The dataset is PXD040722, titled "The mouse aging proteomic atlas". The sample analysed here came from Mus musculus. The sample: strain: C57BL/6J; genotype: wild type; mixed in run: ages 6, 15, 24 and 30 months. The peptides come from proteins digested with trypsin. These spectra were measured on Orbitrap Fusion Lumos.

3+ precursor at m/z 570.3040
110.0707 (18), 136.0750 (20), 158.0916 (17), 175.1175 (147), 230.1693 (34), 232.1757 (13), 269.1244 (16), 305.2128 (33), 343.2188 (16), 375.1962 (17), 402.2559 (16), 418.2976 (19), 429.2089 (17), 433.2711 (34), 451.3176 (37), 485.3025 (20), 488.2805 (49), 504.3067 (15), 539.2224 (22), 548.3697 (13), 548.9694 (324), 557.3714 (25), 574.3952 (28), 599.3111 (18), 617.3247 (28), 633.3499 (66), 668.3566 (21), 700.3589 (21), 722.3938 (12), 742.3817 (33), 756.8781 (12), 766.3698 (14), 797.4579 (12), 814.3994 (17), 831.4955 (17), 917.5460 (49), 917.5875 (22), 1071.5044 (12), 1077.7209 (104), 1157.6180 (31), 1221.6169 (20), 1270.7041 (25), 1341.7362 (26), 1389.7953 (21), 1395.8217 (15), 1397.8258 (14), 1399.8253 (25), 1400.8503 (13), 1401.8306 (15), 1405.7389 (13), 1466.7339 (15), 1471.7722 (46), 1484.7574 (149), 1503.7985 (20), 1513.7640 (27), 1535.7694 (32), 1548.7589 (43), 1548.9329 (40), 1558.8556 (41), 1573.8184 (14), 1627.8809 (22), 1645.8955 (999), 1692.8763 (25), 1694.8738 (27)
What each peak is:
175.1175  y1 +R
375.1962  y3 +AE
488.2805  y4 +L
617.3247  y5 +E
418.2976  b1 +(tmtpro)-L
574.3952  b2 +R
831.4955  b4 +QE
1221.6169  b7 +NM(ox)E
1405.7389  b9 +LA
158.0916  y1-NH3
599.3111  y5-H2O
700.3589  y6-CH4SO
814.3994  y7-CH4SO
1071.5044  y9-CH4SO
557.3714  b2-NH3
343.2188  b3-NH3++
1157.6180  b7-CH4SO
1270.7041  b8-CH4SO
1341.7362  b9-CH4SO
548.9694  p-CH4SO+++
305.2128  intact tag
Call: (tmtpro)-LRQENM(ox)ELAER
Confidence in the match: 0.90
Chemical formula: C64[13C]7H122N20[15N]2O24S; Calculated mass: 1707.8899 Da; Precursor mass error: +0.2 ppm; Intensity explained: 29%; Bonds covered: 8 of 10; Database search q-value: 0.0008; Species: Mus musculus; Neutral mass: 1707.890 Da; Residues the ladder does not order: Q3-E4, N5-M6